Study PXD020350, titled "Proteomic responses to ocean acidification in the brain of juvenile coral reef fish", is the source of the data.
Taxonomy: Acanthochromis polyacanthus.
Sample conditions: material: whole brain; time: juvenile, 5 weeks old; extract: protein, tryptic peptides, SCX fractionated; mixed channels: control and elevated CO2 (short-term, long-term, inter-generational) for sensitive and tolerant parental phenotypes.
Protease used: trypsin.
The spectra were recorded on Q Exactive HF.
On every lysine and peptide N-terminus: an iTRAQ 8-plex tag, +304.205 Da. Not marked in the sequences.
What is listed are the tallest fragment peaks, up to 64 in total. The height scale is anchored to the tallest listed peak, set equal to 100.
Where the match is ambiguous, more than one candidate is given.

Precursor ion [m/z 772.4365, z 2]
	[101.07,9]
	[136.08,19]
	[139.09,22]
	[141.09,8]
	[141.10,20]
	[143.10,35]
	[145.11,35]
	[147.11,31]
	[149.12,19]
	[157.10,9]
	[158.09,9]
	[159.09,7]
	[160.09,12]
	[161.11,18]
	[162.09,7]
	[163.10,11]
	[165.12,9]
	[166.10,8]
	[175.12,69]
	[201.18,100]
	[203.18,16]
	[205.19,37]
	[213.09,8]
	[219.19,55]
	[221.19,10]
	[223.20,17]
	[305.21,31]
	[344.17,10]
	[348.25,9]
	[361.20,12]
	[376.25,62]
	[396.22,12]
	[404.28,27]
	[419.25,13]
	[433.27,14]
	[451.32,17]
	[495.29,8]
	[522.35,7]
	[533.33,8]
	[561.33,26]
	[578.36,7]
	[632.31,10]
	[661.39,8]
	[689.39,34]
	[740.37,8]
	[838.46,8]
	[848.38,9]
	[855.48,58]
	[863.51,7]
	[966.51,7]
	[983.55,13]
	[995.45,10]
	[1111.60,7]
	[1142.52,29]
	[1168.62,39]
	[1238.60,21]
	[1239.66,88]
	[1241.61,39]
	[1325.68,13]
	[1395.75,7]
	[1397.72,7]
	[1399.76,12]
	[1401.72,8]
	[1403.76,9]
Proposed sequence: AGQQPGLQVWR
Probability correct: 99%
Mods: only the fixed ones
Molecular formula: C62[13C]7H110N21[15N]O18
Calculated monoisotopic mass: 1542.8574 Da
Mass error: +0.7 ppm
Matched intensity: 35%
Bond coverage: 6 of 10
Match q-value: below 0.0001
Observed mass: 1542.858 Da
Annotated peaks: y1 (175.12) | y2 (361.20) | y7 (855.48) | y8 (983.55) | y9 (1111.60) | y10 (1168.62) | b1 (376.25) | b2 (433.27) | b3 (561.33) | b4 (689.39) | y1-NH3 (158.09) | y2-NH3 (344.17) | y7-NH3 (838.46) | y8-NH3 (966.51) | a1 (348.25) | a3 (533.33) | a4 (661.39) | int(QPGL) (396.22) | int(PGLQV) (495.29) | imm. Q (101.07) | imm. W (159.09) | tag ion (305.21)